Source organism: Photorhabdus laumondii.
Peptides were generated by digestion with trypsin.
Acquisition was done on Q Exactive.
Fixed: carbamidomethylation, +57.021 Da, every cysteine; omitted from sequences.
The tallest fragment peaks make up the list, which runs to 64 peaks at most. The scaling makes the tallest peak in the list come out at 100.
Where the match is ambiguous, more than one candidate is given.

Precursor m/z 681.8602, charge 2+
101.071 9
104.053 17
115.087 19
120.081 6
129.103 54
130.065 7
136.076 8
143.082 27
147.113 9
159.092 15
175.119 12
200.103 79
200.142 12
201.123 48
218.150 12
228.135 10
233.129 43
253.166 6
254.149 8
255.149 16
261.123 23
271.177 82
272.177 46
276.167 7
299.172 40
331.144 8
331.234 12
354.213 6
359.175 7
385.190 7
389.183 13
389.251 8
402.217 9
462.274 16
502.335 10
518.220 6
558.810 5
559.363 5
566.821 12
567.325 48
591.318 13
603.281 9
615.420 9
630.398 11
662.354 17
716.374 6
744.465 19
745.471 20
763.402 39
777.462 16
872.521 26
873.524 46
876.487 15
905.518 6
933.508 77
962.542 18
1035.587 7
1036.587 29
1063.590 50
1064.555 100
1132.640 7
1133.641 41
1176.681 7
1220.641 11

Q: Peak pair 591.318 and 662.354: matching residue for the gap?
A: Taking the difference yields 71.036, in agreement with alanine (A), residue mass 71.037.

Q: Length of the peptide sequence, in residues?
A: The peptide has 14 residues.

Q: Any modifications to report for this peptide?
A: No modification to report.

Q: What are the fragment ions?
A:
104.053  immonium M
115.087  a2
129.103  y1-H2O
143.082  b2
147.113  y1
200.103  b3
200.142  y2-H2O
201.123  y2-NH3
218.150  y2
228.135  AGV internal
271.177  a4
299.172  b4
331.234  y3
359.175  AGVM internal
462.274  y4
591.318  y5
662.354  y6
763.402  y7
876.487  y8
933.508  y9
1064.555  y10
1220.641  y12

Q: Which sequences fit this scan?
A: AAGVMGLTAEMLAK (confidence 99%)
Another precursor seems to contribute: DIPYQEILLTR [z=2] - y1 175.119, y2 276.167, y3 389.251, y4 502.335, y5 615.420, y6 744.465, y7 872.521, y8 1035.587, y9 1132.640